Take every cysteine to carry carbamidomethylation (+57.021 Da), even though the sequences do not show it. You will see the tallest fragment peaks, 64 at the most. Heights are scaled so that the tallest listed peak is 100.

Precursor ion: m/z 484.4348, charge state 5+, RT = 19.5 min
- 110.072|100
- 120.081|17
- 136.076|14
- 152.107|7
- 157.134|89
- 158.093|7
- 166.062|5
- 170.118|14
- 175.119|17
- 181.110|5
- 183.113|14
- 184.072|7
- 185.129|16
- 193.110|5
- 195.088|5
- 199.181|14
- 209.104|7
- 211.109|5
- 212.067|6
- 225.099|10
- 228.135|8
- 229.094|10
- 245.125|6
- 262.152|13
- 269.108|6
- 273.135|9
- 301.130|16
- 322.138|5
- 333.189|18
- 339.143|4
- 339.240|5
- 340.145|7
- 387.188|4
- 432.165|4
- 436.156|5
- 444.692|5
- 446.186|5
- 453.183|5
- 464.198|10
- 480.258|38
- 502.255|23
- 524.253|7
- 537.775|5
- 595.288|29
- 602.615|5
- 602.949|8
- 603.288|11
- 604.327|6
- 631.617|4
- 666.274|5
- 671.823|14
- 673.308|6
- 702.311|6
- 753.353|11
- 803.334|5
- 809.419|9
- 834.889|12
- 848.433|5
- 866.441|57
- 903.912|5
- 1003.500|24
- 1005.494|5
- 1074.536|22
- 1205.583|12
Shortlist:
1. ALLNNSHYYHMAHGK(+86.04)DFASR (0.90)
Precursor mass error: +1.7 ppm
Matched intensity: 82%
Backbone bonds with an ion: 16 of 19
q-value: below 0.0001
Taxon: Mus musculus
Neutral mass: 2417.138 Da
Order not fixed by the main ion series: A1-L2, L3-N5
Fragment assignments:
110.072	Imm-H
120.081	Imm-F
136.076	Imm-Y
157.134	a2
158.093	y1-NH3
175.119	y1
181.110	internal-AH-CO
185.129	b2
195.088	internal-HG
209.104	internal-AH
225.099	internal-SH
228.135	internal-LN
229.094	internal-NN
245.125	y2-NH3
262.152	y2
269.108	internal-HM
273.135	internal-HY-CO
301.130	internal-HY
333.189	y3
339.143	internal-NSH
340.145	internal-HMA
387.188	internal-GK(+86.04)D
453.183	internal-NNSH
464.198	internal-HYY
480.258	y4
502.255	y8++
537.775	y9++
595.288	y5
602.615	y14+++
602.949	y14+++ isotope
603.288	y10++
631.617	y15+++
671.823	y11++
753.353	y12++
809.419	y6
834.889	y13++
848.433	y7-H2O
866.441	y7
1003.500	y8
1074.536	y9
1205.583	y10

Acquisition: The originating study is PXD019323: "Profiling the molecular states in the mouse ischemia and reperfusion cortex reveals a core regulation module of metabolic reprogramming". The sample under study is from Mus musculus. The digest was prepared with trypsin. Fragmentation by HCD; spectra measured on Q Exactive Plus.